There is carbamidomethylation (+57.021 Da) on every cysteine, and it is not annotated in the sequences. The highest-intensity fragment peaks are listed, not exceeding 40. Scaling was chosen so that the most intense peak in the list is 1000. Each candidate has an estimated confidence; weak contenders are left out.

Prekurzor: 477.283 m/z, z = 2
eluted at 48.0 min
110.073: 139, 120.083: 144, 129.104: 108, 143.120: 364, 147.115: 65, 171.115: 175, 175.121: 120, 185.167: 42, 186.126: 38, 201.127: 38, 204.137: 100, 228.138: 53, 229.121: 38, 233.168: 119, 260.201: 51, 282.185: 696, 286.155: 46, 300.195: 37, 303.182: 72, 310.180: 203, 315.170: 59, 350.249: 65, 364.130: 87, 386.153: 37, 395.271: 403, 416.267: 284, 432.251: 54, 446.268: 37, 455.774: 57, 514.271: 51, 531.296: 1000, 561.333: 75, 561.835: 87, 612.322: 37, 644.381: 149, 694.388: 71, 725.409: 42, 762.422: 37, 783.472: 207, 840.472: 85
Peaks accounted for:
175.121  y(1)
201.127  LD-CO internal
229.121  LD internal
282.185  a(3)
286.155  y(2)-NH3
303.182  y(2)
310.180  b(3)
416.267  y(3)
514.271  y(4)-NH3
531.296  y(4)
644.381  y(5)
840.472  y(7)
Peptide: LN[-17.0265]VLDLQR - uncertain, 50%

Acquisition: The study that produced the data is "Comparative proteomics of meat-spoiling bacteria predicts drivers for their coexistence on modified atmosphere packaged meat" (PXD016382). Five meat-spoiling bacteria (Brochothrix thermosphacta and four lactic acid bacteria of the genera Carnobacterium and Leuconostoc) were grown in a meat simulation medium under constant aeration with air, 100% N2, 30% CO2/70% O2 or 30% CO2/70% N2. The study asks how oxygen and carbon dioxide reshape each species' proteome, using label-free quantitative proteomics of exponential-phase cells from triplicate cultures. The enzyme used for digestion was trypsin. Instrument: Q Exactive HF-X (fragmentation by HCD).